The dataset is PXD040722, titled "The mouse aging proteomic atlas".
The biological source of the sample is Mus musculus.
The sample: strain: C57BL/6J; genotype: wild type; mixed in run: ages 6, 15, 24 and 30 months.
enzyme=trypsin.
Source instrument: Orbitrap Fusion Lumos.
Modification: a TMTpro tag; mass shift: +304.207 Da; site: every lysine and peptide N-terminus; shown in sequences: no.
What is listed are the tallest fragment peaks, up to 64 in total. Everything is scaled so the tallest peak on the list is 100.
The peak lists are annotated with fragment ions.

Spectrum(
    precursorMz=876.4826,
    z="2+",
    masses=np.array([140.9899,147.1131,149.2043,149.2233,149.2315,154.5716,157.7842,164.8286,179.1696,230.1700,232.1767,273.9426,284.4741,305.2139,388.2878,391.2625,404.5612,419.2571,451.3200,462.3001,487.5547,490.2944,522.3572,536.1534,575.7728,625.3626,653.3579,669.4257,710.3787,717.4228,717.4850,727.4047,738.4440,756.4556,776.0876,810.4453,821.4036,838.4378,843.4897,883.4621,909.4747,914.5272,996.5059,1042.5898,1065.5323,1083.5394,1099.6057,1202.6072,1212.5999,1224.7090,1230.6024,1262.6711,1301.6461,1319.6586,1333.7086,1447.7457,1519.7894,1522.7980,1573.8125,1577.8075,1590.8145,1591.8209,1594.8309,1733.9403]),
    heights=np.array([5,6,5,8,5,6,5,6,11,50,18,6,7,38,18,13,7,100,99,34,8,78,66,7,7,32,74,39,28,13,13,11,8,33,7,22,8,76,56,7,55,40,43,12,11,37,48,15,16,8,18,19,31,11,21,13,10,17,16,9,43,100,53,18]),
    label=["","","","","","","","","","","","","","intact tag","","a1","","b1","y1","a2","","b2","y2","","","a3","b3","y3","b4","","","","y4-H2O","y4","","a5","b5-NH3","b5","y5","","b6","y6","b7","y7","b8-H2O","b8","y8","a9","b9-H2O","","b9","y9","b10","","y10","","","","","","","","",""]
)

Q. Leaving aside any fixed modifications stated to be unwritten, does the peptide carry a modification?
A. No modifications to list.

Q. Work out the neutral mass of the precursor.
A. Multiplying (m/z − 1.00728) by 2 gives a neutral mass of 1750.951 Da.

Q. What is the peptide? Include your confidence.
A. NAYGQASSFAK
Probability: 99%

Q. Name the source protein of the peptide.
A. Myomesin-3 (Myom3, A2ABU4), residues 234 to 244.